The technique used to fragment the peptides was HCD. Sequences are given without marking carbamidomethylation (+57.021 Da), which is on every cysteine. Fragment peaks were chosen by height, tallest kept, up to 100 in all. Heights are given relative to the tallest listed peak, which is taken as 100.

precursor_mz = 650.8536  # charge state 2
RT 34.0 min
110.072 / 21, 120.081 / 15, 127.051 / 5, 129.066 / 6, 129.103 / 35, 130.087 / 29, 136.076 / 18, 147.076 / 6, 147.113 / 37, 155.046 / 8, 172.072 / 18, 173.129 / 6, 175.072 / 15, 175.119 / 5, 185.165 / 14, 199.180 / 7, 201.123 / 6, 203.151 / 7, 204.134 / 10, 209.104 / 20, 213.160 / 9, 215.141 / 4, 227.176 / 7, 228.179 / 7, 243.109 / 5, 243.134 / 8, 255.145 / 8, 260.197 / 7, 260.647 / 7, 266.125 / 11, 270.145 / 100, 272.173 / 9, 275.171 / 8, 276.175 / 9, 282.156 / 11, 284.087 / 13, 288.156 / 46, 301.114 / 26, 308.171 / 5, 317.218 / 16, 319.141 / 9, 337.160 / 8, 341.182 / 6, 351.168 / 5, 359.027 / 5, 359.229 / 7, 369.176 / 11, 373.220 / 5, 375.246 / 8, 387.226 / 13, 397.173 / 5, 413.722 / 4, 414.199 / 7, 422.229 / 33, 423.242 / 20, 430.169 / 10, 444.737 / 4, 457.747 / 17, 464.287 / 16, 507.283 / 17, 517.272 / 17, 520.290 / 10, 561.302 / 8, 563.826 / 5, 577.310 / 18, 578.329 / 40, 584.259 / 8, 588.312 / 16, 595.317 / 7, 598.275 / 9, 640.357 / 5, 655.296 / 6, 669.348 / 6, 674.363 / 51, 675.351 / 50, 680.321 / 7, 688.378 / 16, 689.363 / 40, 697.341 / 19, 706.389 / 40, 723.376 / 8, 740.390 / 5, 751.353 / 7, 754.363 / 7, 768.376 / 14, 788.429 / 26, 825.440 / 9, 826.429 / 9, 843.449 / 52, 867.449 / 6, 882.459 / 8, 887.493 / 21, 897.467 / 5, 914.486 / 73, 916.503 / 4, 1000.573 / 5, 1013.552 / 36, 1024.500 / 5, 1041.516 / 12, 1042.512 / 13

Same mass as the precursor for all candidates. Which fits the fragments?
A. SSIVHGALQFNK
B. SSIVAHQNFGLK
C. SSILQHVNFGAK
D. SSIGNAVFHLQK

Answer: B, SSIVAHQNFGLK. Number of matched b and y ions: 9 for A, 19 for B, 7 for C and 7 for D.

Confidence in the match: 0.99
Assigned peaks: imm H = 110.072, imm F = 120.081, y(1)-H2O = 129.103, y(1)-NH3 = 130.087, a(2) = 147.076, y(1) = 147.113, int SI-CO = 173.129, b(2) = 175.072, int IV-CO = 185.165, int SI = 201.123, int AH = 209.104, int IV = 213.160, int QN = 243.109, y(2) = 260.197, int HQ = 266.125, b(3)-H2O = 270.145, b(3) = 288.156, int VAH = 308.171, y(3) = 317.218, int NFG = 319.141, int AHQ = 337.160, a(4) = 359.229, b(4) = 387.226, y(7)-NH3++ = 413.722, y(7)++ = 422.229, y(8)++ = 457.747, y(4) = 464.287, y(9)++ = 507.283, y(5)-NH3 = 561.302, y(10)++ = 563.826, b(6)-H2O = 577.310, y(5) = 578.329, b(6) = 595.317, y(6)-NH3 = 689.363, y(6) = 706.389, b(7) = 723.376, y(7)-NH3 = 826.429, y(7) = 843.449, y(8)-NH3 = 897.467, y(8) = 914.486, y(9) = 1013.552, b(10)-NH3 = 1024.500, b(10) = 1041.516, b(10) isotope = 1042.512